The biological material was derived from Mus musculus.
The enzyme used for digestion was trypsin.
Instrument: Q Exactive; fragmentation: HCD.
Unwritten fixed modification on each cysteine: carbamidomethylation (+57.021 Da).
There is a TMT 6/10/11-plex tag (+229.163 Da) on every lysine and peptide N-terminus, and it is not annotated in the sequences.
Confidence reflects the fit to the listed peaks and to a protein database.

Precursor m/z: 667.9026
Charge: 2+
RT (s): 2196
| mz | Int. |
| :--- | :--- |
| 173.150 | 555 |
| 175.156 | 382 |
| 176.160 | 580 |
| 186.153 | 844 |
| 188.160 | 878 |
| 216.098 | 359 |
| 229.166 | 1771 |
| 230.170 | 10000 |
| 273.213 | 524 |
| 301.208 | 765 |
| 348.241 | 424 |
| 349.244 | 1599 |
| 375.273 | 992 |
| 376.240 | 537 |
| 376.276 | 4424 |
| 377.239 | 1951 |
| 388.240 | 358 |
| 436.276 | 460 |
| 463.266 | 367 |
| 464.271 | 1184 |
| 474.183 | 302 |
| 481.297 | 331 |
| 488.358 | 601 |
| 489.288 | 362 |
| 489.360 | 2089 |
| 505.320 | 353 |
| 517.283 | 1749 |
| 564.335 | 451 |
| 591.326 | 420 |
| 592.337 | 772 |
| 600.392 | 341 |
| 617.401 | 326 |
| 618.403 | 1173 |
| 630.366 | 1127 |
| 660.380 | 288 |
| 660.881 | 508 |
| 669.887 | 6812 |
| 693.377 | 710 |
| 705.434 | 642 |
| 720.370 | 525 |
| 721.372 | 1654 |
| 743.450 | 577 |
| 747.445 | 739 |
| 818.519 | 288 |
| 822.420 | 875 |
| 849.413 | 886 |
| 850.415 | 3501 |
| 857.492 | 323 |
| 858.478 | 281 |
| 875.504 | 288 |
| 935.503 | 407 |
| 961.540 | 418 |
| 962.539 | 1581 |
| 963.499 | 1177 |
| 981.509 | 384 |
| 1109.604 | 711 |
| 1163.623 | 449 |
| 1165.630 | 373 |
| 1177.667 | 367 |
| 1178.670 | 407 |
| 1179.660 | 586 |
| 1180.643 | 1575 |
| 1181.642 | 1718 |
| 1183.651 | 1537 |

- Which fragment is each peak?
  230.170: tag ion, 273.213: a1, 301.208: b1, 376.276: y1, 388.240: b2, 489.288: a3, 505.320: y2, 517.283: b3, 630.366: b4, 705.434: y4, 743.450: b5, 818.519: y5

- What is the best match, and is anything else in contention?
  ASEIISEK
P(correct): 0.99

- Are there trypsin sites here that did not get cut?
  Zero missed sites.

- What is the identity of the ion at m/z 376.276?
  m/z 376.276 is y1: the last residue (K), charge 1+.